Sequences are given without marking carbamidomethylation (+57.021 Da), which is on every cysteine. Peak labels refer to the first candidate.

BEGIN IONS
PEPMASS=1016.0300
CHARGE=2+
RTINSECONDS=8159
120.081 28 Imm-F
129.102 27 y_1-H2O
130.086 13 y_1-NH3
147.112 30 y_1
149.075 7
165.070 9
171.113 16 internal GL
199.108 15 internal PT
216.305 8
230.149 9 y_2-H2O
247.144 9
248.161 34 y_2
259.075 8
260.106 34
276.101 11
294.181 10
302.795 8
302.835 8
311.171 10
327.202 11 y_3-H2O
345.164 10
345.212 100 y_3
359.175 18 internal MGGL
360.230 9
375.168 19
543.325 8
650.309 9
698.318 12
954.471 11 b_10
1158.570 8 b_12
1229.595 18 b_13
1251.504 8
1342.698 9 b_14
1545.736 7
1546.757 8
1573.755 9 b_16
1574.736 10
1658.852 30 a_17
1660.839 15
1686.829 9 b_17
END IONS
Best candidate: RPEVMGGLGGFGALCAIPTK, 90%
Modified residues: only the fixed ones; Chemical formula: C89H147N25O25S2; Precursor error: +0.6 ppm; Share of listed intensity explained: 62%; Backbone bonds with an ion: 8 of 19; Protein: Phosphoribosylformylglycinamidine cyclo-ligase (purM, B4EY89); Protein positions: 35-54; Taxon: Proteus mirabilis; Precursor neutral mass: 2030.045 Da; Order not fixed by the main ion series: R1-G10, F11-G12, C15-A16

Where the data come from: The study covers Candida albicans and Proteus mirabilis HI4320. Pellets were bead-beaten in SDS lysis buffer; supernatants were concentrated on C4 SPE. Proteins were reduced, alkylated, acetone-precipitated and digested with trypsin/LysC. Nano-LC on a 50 cm C18 column, positive ESI, Q Exactive HF data-dependent Top15 HCD, label-free. Recorded for this sample: strain: HI4320; medium: KBM cell culture medium; treatment: none (unconditioned medium); time: 5 h. The proteins were cleaved with trypsin. Measured on Q Exactive HF.